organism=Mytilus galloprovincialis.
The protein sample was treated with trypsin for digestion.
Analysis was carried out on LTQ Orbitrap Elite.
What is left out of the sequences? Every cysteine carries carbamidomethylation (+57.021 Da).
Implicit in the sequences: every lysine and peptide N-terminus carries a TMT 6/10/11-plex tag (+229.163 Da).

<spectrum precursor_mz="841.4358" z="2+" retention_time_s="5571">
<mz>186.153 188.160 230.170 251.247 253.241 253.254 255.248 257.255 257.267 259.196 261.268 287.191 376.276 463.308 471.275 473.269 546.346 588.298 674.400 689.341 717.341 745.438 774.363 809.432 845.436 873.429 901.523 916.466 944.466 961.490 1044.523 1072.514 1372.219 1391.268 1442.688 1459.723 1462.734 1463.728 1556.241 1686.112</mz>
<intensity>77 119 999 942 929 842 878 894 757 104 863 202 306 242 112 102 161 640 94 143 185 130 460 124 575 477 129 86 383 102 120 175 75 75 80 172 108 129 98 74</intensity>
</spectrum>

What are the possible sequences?
GWDEGVAQM(ox)SK
How sure: 99%
Other contenders: none

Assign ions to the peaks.
376.276 y1
463.308 y2
809.432 y5
287.191 b1
473.269 b2
588.298 b3
717.341 b4
774.363 b5
873.429 b6
944.466 b7
1072.514 b8
546.346 y3-CH4SO
674.400 y4-CH4SO
745.438 y5-CH4SO
901.523 y7-CH4SO
689.341 y10-H2O++
259.196 a1
845.436 a6
916.466 a7
1044.523 a8
230.170 whole tag